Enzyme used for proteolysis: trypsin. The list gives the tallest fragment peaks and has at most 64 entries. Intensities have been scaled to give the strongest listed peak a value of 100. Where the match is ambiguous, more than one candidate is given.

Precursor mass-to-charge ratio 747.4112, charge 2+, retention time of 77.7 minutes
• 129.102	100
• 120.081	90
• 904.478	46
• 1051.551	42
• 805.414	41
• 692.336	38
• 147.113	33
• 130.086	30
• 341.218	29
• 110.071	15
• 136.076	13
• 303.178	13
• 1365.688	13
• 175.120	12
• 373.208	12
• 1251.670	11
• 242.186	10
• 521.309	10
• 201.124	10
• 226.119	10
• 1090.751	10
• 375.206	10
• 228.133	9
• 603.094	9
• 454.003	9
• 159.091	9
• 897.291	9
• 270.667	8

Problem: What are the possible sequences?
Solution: KNSLFVLPYEQR - 0.99

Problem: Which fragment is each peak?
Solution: 120.081 -> imm. F; 904.478 -> y7; 1051.551 -> y8; 805.414 -> y6; 692.336 -> y5; 136.076 -> imm. Y; 303.178 -> y2; 175.120 -> y1; 1251.670 -> y10; 201.124 -> internal SL; 226.119 -> b2-NH3

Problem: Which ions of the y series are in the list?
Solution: y1, y2, y5, y6, y7, y8 and y10.

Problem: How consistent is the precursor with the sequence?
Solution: By calculation the m/z is 747.4092, which means an error of +2.7 ppm.

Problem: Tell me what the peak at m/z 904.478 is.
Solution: The peak at m/z 904.478 is assigned to y7, which represents the last 7 residues (VLPYEQR), charge 1+.